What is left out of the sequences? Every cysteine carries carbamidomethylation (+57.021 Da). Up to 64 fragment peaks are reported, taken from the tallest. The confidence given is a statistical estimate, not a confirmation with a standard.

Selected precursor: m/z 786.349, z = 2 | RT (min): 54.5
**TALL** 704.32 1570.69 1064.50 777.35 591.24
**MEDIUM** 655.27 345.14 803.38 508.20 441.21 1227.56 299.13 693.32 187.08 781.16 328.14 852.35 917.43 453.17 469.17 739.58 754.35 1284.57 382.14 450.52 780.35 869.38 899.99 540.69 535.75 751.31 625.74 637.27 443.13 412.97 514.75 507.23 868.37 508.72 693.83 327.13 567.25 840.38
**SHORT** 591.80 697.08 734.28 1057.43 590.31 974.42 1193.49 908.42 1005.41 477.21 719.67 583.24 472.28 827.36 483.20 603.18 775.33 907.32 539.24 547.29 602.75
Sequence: N(deam)ATGYFNVLN(deam)DEGR (confidence 0.99)
Chemical formula: C67H98N18O26; Theoretical neutral mass: 1570.6900 Da; Explained intensity: 46%; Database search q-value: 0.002; Protein match: NADH dehydrogenase [ubiquinone] 1 alpha subcomplex assembly factor 3 (CHLRE_12g496800v5, A0A2K3D3H9); Location: 92-105; Precursor neutral mass: 1570.683 Da; Order not fixed by the main ion series: N1-A2, N10-R14
Fragment annotation: 591.24 is y5, 704.32 is y6, 803.38 is y7, 917.43 is y8, 1064.50 is y9, 1227.56 is y10, 1284.57 is y11, 693.32 is y12(2+), 345.14 is b4, 508.20 is b5, 655.27 is b6, 868.37 is b8, 327.13 is b4-H2O, 637.27 is b6-H2O, 751.31 is b7-H2O, 777.35 is parent-H2O(2+), 869.38 is b8+i

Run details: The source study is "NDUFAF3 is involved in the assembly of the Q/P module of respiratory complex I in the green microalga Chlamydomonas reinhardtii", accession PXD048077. The sample analysed here came from Chlamydomonas reinhardtii. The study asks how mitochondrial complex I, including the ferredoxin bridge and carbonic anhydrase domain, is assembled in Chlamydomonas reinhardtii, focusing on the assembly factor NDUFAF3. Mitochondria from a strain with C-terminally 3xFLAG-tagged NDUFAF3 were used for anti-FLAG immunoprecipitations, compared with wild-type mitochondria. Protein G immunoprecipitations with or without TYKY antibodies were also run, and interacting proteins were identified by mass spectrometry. The sample was digested using trypsin. Instrument | Q Exactive.